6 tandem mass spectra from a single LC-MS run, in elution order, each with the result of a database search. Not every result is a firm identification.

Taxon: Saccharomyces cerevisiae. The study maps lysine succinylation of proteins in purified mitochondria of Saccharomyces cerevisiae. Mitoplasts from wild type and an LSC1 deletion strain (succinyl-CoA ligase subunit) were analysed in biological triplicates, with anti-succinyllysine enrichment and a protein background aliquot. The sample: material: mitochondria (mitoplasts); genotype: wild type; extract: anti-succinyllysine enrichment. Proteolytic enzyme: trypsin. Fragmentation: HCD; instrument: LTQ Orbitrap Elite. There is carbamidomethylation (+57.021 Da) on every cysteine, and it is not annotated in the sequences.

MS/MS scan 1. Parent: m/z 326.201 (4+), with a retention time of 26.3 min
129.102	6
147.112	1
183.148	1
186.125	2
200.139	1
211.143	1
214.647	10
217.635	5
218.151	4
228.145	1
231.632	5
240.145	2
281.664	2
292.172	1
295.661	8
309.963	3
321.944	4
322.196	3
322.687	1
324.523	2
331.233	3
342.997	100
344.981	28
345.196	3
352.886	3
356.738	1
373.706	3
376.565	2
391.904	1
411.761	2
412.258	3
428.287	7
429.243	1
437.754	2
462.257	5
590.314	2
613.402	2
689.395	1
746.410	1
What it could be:
  RAPHQVGKPIAK, secure
Assigned peaks:
129.102	6	y1-H2O+
147.112	1	y1+
183.148	1	none
186.125	2	none
200.139	1	y2-H2O+
211.143	1	none
214.647	10	y4++
217.635	5	none
218.151	4	y2+
228.145	1	b2+
231.632	5	b4++
240.145	2	none
281.664	2	none
292.172	1	b8+++
295.661	8	b5++
309.963	3	none
321.944	4	parent-NH3++++
322.196	3	parent-NH3++++ M+1
322.687	1	none
324.523	2	b9+++
331.233	3	y3+
342.997	100	none
344.981	28	none
345.196	3	b6++
352.886	3	none
356.738	1	y7++
373.706	3	b7++
376.565	2	none
391.904	1	none
411.761	2	none
412.258	3	y8-NH3++
428.287	7	y4+
429.243	1	b8-NH3++
437.754	2	b8++
462.257	5	b4+
590.314	2	b5+
613.402	2	y6+
689.395	1	none
746.410	1	b7+

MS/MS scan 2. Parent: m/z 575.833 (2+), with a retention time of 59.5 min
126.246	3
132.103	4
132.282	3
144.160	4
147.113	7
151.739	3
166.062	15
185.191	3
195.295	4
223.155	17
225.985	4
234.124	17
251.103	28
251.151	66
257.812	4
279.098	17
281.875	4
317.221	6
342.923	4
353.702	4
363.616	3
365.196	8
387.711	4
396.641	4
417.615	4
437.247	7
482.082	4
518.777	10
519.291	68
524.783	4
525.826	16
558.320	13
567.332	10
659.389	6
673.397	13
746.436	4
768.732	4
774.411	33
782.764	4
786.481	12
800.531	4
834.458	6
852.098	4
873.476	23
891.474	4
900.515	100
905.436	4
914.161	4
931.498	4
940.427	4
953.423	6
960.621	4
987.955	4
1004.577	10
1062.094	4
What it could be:
  LHNIK(+100.02)QGIK, secure
Assigned peaks:
126.246	3	none
132.103	4	none
132.282	3	none
144.160	4	none
147.113	7	y1+
151.739	3	none
166.062	15	none
185.191	3	none
195.295	4	none
223.155	17	a2+
225.985	4	none
234.124	17	none
251.103	28	none
251.151	66	b2+
257.812	4	none
279.098	17	none
281.875	4	none
317.221	6	y3+
342.923	4	none
353.702	4	b5++
363.616	3	none
365.196	8	b3+
387.711	4	none
396.641	4	none
417.615	4	none
437.247	7	none
482.082	4	none
518.777	10	none
519.291	68	y8++
524.783	4	none
525.826	16	none
558.320	13	none
567.332	10	parent-NH3++
659.389	6	none
673.397	13	y5+
746.436	4	none
768.732	4	none
774.411	33	none
782.764	4	none
786.481	12	y6+
800.531	4	none
834.458	6	b6+
852.098	4	none
873.476	23	b7-H2O+
891.474	4	b7+
900.515	100	y7+
905.436	4	none
914.161	4	none
931.498	4	none
940.427	4	none
953.423	6	none
960.621	4	none
987.955	4	none
1004.577	10	b8+
1062.094	4	none

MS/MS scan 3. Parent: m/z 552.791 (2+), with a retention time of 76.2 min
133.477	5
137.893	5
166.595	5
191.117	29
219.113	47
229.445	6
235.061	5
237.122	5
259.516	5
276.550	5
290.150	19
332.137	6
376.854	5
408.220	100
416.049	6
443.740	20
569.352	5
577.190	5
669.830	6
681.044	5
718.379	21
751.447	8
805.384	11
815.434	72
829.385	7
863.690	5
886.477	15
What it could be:
  AFAPPKM(+15.99)VK(+100.02), uncertain
  AFAPPK(+100.02)M(+15.99)VK, outside chance
Assigned peaks under the best match:
133.477	5	none
137.893	5	none
166.595	5	none
191.117	29	a2+
219.113	47	b2+
229.445	6	none
235.061	5	none
237.122	5	none
259.516	5	none
276.550	5	none
290.150	19	b3+
332.137	6	none
376.854	5	none
408.220	100	y6++
416.049	6	none
443.740	20	y7++
569.352	5	none
577.190	5	none
669.830	6	none
681.044	5	none
718.379	21	y5+
751.447	8	none
805.384	11	none
815.434	72	y6+
829.385	7	none
863.690	5	none
886.477	15	y7+

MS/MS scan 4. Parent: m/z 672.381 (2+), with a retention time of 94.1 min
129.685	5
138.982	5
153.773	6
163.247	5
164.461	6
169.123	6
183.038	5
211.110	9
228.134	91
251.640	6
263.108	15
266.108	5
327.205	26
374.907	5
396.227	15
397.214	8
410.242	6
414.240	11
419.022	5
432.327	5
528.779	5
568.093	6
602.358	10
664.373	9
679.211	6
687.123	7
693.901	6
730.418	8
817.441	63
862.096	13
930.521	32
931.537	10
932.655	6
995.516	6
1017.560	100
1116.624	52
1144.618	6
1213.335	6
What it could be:
  INVSISQK(+100.02)NLK, favoured
  INVSISQKNLK(+100.02), outside chance
Assigned peaks under the best match:
129.685	5	none
138.982	5	none
153.773	6	none
163.247	5	none
164.461	6	none
169.123	6	none
183.038	5	none
211.110	9	b2-NH3+
228.134	91	b2+
251.640	6	none
263.108	15	none
266.108	5	none
327.205	26	b3+
374.907	5	none
396.227	15	b4-H2O+
397.214	8	b4-NH3+
410.242	6	none
414.240	11	b4+
419.022	5	none
432.327	5	none
528.779	5	none
568.093	6	none
602.358	10	y4+
664.373	9	none
679.211	6	none
687.123	7	none
693.901	6	none
730.418	8	y5+
817.441	63	y6+
862.096	13	none
930.521	32	y7+
931.537	10	none
932.655	6	none
995.516	6	none
1017.560	100	y8+
1116.624	52	y9+
1144.618	6	none
1213.335	6	none

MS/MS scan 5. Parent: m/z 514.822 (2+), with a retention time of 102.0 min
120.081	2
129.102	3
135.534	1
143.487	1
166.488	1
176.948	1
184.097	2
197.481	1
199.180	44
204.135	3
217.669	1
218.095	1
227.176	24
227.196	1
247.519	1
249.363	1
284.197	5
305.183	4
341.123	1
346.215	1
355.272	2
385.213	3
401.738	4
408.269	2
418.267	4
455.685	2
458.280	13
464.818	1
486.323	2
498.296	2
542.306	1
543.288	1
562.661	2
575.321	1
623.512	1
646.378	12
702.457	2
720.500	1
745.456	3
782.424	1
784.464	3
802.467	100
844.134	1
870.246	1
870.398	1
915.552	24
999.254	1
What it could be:
  ILGVK(+100.02)LTGK, secure
Assigned peaks:
120.081	2	none
129.102	3	y1-H2O+
135.534	1	none
143.487	1	none
166.488	1	none
176.948	1	none
184.097	2	none
197.481	1	none
199.180	44	a2+
204.135	3	y2+
217.669	1	none
218.095	1	none
227.176	24	b2+
227.196	1	none
247.519	1	none
249.363	1	none
284.197	5	b3+
305.183	4	y3+
341.123	1	none
346.215	1	none
355.272	2	none
385.213	3	none
401.738	4	y7++
408.269	2	none
418.267	4	y4+
455.685	2	none
458.280	13	y8++
464.818	1	none
486.323	2	none
498.296	2	internal-LGVK(+100.02)
542.306	1	none
543.288	1	none
562.661	2	none
575.321	1	none
623.512	1	none
646.378	12	y5+
702.457	2	none
720.500	1	none
745.456	3	none
782.424	1	none
784.464	3	y7-H2O+
802.467	100	y7+
844.134	1	none
870.246	1	none
870.398	1	none
915.552	24	y8+
999.254	1	none

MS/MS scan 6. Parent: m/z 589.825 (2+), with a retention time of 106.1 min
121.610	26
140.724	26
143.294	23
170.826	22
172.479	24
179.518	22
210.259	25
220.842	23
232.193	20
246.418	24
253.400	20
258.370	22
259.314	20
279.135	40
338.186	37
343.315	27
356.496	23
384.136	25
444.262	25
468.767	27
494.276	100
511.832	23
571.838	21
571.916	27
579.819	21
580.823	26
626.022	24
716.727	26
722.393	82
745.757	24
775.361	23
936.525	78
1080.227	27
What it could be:
  ELTLK(+100.02)GVYR, secure
Assigned peaks:
121.610	26	none
140.724	26	none
143.294	23	none
170.826	22	none
172.479	24	none
179.518	22	none
210.259	25	none
220.842	23	none
232.193	20	none
246.418	24	none
253.400	20	none
258.370	22	none
259.314	20	none
279.135	40	none
338.186	37	y2+
343.315	27	none
356.496	23	none
384.136	25	none
444.262	25	none
468.767	27	y7++
494.276	100	y4+
511.832	23	none
571.838	21	none
571.916	27	none
579.819	21	none
580.823	26	parent-H2O++
626.022	24	none
716.727	26	none
722.393	82	y5+
745.757	24	none
775.361	23	none
936.525	78	y7+
1080.227	27	none